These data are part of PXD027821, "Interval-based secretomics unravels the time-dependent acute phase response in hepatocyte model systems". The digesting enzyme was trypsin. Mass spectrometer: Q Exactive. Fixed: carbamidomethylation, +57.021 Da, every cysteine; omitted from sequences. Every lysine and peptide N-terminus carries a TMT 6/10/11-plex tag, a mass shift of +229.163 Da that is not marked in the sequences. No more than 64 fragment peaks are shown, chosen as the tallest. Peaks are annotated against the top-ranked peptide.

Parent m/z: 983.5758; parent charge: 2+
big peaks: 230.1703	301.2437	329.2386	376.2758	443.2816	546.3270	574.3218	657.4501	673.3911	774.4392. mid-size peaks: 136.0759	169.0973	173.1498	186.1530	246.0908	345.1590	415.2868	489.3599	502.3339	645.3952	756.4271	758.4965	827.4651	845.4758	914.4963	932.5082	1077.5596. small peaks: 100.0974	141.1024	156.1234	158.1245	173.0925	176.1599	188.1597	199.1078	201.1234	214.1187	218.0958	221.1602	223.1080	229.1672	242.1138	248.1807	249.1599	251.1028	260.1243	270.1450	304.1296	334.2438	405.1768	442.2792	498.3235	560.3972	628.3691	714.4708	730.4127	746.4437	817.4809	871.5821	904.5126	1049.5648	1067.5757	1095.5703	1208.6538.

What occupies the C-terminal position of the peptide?
The residue is lysine (K).

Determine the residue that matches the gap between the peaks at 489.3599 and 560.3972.
The two peaks differ by 71.0373; this matches alanine (A), residue mass 71.0371.

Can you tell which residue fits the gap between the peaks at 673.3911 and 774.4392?
Between the peaks lies a gap of 101.0481, matching threonine (T), for which the residue mass is 101.0477.

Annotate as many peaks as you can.
| m/z | ion |
|---|---|
| 376.2758 | y1 |
| 489.3599 | y2 |
| 560.3972 | y3 |
| 657.4501 | y4 |
| 758.4965 | y5 |
| 871.5821 | y6 |
| 329.2386 | b1 |
| 443.2816 | b2 |
| 574.3218 | b3 |
| 673.3911 | b4 |
| 774.4392 | b5 |
| 845.4758 | b6 |
| 932.5082 | b7 |
| 1095.5703 | b8 |
| 1208.6538 | b9 |
| 756.4271 | b5-H2O |
| 827.4651 | b6-H2O |
| 914.4963 | b7-H2O |
| 1077.5596 | b8-H2O |
| 301.2437 | a1 |
| 415.2868 | a2 |
| 546.3270 | a3 |
| 645.3952 | a4 |
| 746.4437 | a5 |
| 817.4809 | a6 |
| 904.5126 | a7 |
| 1067.5757 | a8 |
| 141.1024 | int(PA-CO) |
| 169.0973 | int(PA) |
| 173.0925 | int(TA) |
| 199.1078 | int(TP) |
| 201.1234 | int(VT) |
| 218.0958 | int(NM-CO) |
| 223.1080 | int(SY-CO) |
| 242.1138 | int(TAS-H2O) |
| 246.0908 | int(NM) |
| 251.1028 | int(SY) |
| 260.1243 | int(TAS) |
| 270.1450 | int(TPA) |
| 345.1590 | int(NMV) |
| 136.0759 | immonium Y |
| 230.1703 | cleaved tag |

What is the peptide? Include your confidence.
VNMVTASYITPALK - 0.99

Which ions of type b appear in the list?
b1, b2, b3, b4, b5, b6, b7, b8 and b9.

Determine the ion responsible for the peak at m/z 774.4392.
m/z 774.4392 represents b5, namely the first 5 residues (VNMVT), charge 1+.

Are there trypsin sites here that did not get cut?
Missed cleavages: none.